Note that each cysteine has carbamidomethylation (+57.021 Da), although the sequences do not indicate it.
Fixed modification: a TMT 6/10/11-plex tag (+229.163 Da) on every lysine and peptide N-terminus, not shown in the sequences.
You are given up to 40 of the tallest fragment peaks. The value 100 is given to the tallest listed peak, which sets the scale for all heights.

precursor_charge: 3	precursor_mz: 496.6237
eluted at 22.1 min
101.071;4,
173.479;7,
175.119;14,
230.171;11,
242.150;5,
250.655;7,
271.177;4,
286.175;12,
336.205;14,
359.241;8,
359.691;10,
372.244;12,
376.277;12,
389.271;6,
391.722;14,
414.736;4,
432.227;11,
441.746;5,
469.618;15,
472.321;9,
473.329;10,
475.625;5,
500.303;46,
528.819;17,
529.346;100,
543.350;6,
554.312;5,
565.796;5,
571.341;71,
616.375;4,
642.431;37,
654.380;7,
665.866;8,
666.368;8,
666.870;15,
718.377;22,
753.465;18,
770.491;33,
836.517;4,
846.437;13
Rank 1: AAQAM[Oxidation]QLGLALR
Confidence in the match: 0.99
Mods: oxidation on M5
Formula: C61[13C]4H115N18[15N]O18S
Share of listed intensity explained: 68%
Backbone bonds with an ion: 9 of 11
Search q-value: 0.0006
Order not shown by the fragments: A1-A2, A10-L11
Labelled peaks:
* 101.071 = immonium Q
* 175.119 = y1
* 230.171 = intact tag
* 242.150 = int. QL
* 271.177 = y2-NH3
* 359.241 = y3
* 372.244 = b2
* 472.321 = y4
* 500.303 = b3
* 529.346 = y5
* 554.312 = b4-NH3
* 571.341 = b4
* 642.431 = y6
* 654.380 = b5-CH4SO
* 718.377 = b5
* 753.465 = y7-NH3
* 770.491 = y7
* 846.437 = b6

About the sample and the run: The sample was obtained from Chlamydomonas reinhardtii. The sample: material: extracellular vesicles from culture medium. The protein sample was treated with trypsin for digestion. Recorded with HCD fragmentation (instrument: Orbitrap Fusion).